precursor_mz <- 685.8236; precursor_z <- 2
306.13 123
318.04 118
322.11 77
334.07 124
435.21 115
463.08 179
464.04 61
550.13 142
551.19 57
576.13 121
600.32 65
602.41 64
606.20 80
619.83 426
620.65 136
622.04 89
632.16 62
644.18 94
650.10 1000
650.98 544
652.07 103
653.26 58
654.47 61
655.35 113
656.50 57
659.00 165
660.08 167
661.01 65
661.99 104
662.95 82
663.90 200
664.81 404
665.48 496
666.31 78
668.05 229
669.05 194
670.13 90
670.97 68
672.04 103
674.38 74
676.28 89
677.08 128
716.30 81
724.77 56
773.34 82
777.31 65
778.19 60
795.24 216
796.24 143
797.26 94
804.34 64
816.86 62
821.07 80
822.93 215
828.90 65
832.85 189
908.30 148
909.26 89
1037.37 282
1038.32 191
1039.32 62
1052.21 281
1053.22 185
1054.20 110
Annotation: 322.11 -> y2, 435.21 -> y3, 550.13 -> y4, 795.24 -> y6, 908.30 -> y7, 1037.37 -> y8, 334.07 -> b2, 463.08 -> b3, 576.13 -> b4, 777.31 -> y6-H2O, 804.34 -> b6-NH3, 464.04 -> b3 M+1, 551.19 -> y4 M+1, 796.24 -> y6 M+1, 909.26 -> y7 M+1, 1038.32 -> y8 M+1
Assignment: [Carbamidomethyl]-FEELNMDLFR
Confidence: 70%
Other contenders: none
Measured neutral mass: 1369.633 Da

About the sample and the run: Sample details: material: liver. Proteins were proteolysed with trypsin. The technique used to fragment the peptides was CID. Fragments were measured at unit resolution, so match them within 0.5 m/z.